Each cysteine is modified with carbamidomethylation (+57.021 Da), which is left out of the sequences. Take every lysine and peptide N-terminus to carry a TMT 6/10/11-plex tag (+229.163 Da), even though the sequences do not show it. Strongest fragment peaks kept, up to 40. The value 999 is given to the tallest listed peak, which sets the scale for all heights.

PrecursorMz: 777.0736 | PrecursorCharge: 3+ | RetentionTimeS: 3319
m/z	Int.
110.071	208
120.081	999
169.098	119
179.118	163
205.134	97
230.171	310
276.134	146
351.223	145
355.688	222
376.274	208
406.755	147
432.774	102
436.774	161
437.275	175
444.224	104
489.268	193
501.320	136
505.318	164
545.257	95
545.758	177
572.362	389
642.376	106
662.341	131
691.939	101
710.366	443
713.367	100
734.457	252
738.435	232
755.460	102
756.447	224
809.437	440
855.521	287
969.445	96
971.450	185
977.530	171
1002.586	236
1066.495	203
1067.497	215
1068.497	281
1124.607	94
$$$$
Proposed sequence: HVEDVPAFQALGSLNDLQF
Probability correct: 0.70
Peaks accounted for: 120.081 (imm. F) | 710.366 (b4) | 809.437 (b5) | 230.171 (cleaved tag) | 355.688 (b4++) | 110.071 (imm. H) | 489.268 (b7++) | 977.530 (b7) | 276.134 (y2-H2O) | 662.341 (b10++) | 444.224 (internal PAFQ) | 1124.607 (b8)

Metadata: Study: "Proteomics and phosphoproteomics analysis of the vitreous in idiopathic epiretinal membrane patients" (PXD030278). Organism of origin: Homo sapiens. Sample conditions: material: vitreous humor. Proteolytic enzyme: trypsin. Fragmentation was carried out by HCD, with Orbitrap Exploris 480 as the instrument.